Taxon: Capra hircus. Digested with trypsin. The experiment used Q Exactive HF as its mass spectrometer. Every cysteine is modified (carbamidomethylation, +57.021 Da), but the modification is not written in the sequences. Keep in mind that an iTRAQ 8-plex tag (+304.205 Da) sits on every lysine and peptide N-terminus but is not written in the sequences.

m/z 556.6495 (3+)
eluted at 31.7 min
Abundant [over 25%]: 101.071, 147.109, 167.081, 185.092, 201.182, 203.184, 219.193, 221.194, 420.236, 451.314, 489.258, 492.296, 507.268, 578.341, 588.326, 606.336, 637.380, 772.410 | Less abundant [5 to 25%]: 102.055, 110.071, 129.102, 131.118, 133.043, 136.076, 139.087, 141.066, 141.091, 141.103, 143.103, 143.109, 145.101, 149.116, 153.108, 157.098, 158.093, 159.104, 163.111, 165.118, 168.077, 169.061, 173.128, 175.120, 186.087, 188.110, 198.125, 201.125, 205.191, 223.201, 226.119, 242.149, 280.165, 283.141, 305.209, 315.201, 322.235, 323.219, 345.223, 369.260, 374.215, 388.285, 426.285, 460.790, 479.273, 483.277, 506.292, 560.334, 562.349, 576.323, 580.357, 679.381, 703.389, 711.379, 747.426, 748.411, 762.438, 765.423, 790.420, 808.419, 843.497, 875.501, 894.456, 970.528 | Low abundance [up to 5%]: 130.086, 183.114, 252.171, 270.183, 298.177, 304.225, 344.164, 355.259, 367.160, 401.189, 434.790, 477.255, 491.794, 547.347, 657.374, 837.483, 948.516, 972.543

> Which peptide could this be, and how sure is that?
1) DSVPSLQGEK 0.99

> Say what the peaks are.
101.071 → immonium Q
102.055 → immonium E
305.209 → intact tag
374.215 → y4-H2O++
420.236 → b1
451.314 → y1
479.273 → a2
483.277 → y6++
489.258 → b2-H2O
507.268 → b2
562.349 → y2-H2O
578.341 → a3
580.357 → y2
588.326 → b3-H2O
606.336 → b3
637.380 → y3
703.389 → b4
747.426 → y4-H2O
748.411 → y4-NH3
772.410 → b5-H2O
790.420 → b5
948.516 → y6-NH3